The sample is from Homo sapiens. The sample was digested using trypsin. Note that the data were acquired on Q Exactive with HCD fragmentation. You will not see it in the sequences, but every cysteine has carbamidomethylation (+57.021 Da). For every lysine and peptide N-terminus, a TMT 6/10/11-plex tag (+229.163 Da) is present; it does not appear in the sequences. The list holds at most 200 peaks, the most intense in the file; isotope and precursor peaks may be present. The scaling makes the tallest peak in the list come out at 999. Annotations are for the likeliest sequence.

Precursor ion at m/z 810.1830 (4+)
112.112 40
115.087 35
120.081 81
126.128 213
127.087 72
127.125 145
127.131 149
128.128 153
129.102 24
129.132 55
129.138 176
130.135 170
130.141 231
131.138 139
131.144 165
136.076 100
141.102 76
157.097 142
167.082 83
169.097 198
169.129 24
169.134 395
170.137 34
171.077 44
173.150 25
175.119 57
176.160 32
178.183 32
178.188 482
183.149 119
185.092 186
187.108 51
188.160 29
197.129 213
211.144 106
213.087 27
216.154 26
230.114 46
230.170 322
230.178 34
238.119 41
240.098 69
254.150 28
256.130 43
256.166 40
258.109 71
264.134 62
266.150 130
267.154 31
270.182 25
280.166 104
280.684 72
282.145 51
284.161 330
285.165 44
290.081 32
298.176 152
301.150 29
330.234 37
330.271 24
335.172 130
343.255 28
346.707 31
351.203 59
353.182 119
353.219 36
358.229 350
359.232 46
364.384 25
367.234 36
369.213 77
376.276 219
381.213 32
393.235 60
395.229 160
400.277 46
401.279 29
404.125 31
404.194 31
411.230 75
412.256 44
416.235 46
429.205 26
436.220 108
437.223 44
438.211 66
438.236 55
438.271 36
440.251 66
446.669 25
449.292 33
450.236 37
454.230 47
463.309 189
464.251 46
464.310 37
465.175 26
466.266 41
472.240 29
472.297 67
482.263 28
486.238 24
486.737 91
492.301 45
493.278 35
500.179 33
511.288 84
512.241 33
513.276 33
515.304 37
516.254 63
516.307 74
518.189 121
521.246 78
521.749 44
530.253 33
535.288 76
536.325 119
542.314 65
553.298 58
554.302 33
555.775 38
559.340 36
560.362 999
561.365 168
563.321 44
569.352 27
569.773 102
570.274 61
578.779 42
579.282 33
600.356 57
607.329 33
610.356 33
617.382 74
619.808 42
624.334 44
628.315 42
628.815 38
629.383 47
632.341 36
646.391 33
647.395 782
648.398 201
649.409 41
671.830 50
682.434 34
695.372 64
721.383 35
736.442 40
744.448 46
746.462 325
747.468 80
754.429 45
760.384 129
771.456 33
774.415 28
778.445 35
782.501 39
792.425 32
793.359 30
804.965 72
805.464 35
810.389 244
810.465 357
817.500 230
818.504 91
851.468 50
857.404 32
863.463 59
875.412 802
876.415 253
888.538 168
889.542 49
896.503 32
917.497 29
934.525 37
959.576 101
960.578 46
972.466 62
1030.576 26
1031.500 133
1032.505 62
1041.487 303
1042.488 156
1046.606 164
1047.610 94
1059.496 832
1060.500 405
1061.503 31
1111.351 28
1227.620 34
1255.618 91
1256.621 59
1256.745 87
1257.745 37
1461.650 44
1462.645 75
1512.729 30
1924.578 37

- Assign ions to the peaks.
  376.276: y1 +K | 463.309: y2 +S | 560.362: y3 +P | 280.684: y3++ | 647.395: y4 +S | 746.462: y5 +V | 817.500: y6 +A | 888.538: y7 +A | 959.576: y8 +A | 1046.606: y9 +S | 1256.745: y11 +PL | 804.965: y15++ | 358.229: b1 +Q | 542.314: b3 +PS | 760.384: b4 +W(+31.99) | 875.412: b5 +D | 972.466: b6 +P | 1059.496: b7 +S | 1255.618: b9 +PV | 629.383: y4-H2O | 896.503: y17-NH3++ | 857.404: b5-H2O | 1041.487: b7-H2O | 1512.729: b12-H2O | 330.234: a1 | 1031.500: a7 | 1227.620: a9 | 141.102: int(PA-CO) | 157.097: int(PS-CO) | 167.082: int(PS-H2O) | 169.097: int(PA) | 169.134: int(PV-CO) | 183.149: int(PL-CO) | 185.092: int(PS) | 187.108: int(VS) | 197.129: int(PV) | 211.144: int(PL) | 213.087: int(DP) | 230.114: int(SAA) | 238.119: int(APS-H2O) | 256.130: int(APS) | 264.134: int(PSP-H2O) | 266.150: int(PAP) | 280.166: int(TVP-H2O) | 282.145: int(PSP) | 284.161: int(SPV) | 298.176: int(TVP) | 301.150: int(SAAA) | 353.182: int(PAPS) | 369.213: int(TVPA) | 381.213: int(PSPV) | 395.229: int(PSPL) | 440.251: int(PLSAA) | 450.236: int(PAPSP) | 472.240: int(PVSST) | 482.263: int(PSPLS) | 511.288: int(PLSAAA) | 518.189: int(PSW(+31.99)D) | 553.298: int(PSPLSA) | 563.321: int(PAPSPL) | 230.170: whole tag | 126.128: reporter ion | 127.125: reporter ion | 127.131: reporter ion | 128.128: reporter ion | 129.132: reporter ion | 129.138: reporter ion | 130.135: reporter ion | 130.141: reporter ion | 131.138: reporter ion | 131.144: reporter ion | 170.137: int(PV-CO) iso1 | 267.154: int(PAP) iso1 | 285.165: int(SPV) iso1 | 359.232: b1 iso1 | 464.310: y2 iso1 | 554.302: int(PSPLSA) iso1 | 561.365: y3 iso1 | 648.398: y4 iso1 | 747.468: y5 iso1 | 805.464: y15++ iso1 | 818.504: y6 iso1 | 876.415: b5 iso1 | 889.542: y7 iso1 | 960.578: y8 iso1 | 1032.505: a7 iso1 | 1042.488: b7-H2O iso1 | 1047.610: y9 iso1 | 1060.500: b7 iso1 | 1061.503: b7 iso2 | 1256.621: b9 iso1 | 1257.745: y11 iso1

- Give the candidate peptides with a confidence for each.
  QPSW(+31.99)DPSPVSSTVPAPSPLSAAAVSPSK (confidence 0.90)

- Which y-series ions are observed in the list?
  y1, y2, y3, y4, y5, y6, y7, y8, y9, y11 and y15.